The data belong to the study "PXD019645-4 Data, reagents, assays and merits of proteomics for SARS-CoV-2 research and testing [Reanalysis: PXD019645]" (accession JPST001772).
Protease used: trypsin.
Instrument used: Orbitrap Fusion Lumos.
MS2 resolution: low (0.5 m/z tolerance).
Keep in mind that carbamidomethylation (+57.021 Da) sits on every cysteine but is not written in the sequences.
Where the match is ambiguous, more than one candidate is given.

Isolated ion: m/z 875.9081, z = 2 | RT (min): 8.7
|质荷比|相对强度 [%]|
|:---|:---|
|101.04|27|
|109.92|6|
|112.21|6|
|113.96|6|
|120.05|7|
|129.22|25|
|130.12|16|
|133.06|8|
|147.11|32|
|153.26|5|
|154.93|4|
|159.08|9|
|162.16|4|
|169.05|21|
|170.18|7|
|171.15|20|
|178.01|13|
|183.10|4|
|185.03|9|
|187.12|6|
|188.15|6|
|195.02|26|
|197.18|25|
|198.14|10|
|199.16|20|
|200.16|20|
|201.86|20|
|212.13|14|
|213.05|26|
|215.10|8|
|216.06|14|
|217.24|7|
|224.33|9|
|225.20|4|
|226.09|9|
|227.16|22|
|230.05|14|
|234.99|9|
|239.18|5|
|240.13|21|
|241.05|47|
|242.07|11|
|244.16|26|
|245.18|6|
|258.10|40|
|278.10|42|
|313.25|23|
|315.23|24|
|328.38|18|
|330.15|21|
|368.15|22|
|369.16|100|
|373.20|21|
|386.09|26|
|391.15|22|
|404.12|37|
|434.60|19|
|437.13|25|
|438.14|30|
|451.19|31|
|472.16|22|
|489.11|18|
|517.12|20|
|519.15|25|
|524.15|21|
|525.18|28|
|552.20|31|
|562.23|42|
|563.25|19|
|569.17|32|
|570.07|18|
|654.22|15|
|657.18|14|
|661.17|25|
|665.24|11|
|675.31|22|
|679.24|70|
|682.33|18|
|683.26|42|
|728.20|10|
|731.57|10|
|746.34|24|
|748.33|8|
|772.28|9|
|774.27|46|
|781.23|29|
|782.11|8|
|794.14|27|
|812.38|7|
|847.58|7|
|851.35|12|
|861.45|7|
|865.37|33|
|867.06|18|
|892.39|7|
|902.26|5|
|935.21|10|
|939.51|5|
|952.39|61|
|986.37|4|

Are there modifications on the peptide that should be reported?
No, none to report.

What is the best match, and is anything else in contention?
QEQSNIVSADCQIMK
Estimated confidence: 0.99

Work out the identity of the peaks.
a1 = 101.04; y1 = 147.11; a2 = 230.05; b2-H2O = 240.13; b2-NH3 = 241.05; b2 = 258.10; y2 = 278.10; b3-H2O = 368.15; b3-NH3 = 369.16; y3-H2O = 373.20; b3 = 386.09; y3 = 391.15; y4 = 519.15; b5-H2O = 569.17; y5 = 679.24; b6-H2O = 682.33; b6-NH3 or y12²⁺ = 683.26; y7 = 865.37; parent-H2O²⁺ = 867.06; b9-H2O = 939.51; y8 = 952.39

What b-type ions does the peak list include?
b2 and b3.

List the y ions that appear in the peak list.
y1, y2, y3, y4, y5, y7 and y8.